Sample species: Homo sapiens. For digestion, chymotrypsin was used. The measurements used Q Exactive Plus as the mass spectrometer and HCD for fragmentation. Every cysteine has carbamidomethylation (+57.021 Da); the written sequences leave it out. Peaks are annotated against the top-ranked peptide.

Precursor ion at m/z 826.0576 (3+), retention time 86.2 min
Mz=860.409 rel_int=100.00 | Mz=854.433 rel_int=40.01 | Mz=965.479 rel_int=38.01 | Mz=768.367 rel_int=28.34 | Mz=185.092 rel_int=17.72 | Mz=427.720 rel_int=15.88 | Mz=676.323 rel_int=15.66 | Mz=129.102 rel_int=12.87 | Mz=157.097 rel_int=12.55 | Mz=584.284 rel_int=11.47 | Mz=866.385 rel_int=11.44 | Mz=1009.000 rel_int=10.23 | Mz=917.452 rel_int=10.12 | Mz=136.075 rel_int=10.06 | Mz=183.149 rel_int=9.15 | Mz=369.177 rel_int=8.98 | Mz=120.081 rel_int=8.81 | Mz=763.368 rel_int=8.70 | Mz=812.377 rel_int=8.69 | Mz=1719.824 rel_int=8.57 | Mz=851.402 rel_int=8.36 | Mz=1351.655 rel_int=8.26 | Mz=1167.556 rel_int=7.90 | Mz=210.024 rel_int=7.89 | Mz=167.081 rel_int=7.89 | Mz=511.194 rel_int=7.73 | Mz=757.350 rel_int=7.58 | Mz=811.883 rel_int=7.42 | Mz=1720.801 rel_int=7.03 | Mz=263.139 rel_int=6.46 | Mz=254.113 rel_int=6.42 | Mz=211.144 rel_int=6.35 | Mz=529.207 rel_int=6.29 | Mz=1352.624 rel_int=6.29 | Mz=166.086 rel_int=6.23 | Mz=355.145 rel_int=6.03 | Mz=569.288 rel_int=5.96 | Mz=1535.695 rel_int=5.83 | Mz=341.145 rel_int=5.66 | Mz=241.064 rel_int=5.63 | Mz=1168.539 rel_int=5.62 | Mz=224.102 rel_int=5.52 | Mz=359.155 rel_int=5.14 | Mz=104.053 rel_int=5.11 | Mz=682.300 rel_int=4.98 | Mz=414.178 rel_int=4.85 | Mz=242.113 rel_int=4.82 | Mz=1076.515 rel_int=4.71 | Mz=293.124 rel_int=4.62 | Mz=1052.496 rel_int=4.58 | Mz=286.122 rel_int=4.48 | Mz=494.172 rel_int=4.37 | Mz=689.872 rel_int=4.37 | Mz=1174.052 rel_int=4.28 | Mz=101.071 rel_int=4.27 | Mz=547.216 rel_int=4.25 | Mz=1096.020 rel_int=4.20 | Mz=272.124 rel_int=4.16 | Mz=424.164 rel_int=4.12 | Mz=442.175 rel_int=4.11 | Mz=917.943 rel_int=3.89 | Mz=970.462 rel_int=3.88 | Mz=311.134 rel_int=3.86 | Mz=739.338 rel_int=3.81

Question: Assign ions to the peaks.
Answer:
- imm. M, 104.05
- imm. F, 120.08
- PS-CO internal, 157.10
- y1, 166.09
- PS-H2O internal, 167.08
- PI-CO internal, 183.15
- PS internal, 185.09
- PI internal, 211.14
- GPS-H2O internal, 224.10
- GPS internal, 242.11
- PSS-H2O internal, 254.11
- PSS internal, 272.12
- b3, 286.12
- b4-H2O, 355.15
- PSSS internal, 359.16
- PSPS internal, 369.18
- y6++, 427.72
- b5-H2O, 442.18
- b6-H2O, 529.21
- b6, 547.22
- PSSSPI internal, 569.29
- y9++, 584.28
- y11++, 676.32
- b8-H2O, 739.34
- b8, 757.35
- y21+++, 763.37
- y13++, 768.37
- y14++, 811.88
- y14++ 13C, 812.38
- y15-H2O++, 851.40
- y6, 854.43
- y15++, 860.41
- y17++, 965.48
- y18++, 1009.00
- y20++, 1096.02
- y9, 1167.56
- y11, 1351.66

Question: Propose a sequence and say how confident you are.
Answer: {"MGPSSSPIPSPSPSPTDPKRCFF": "99%"}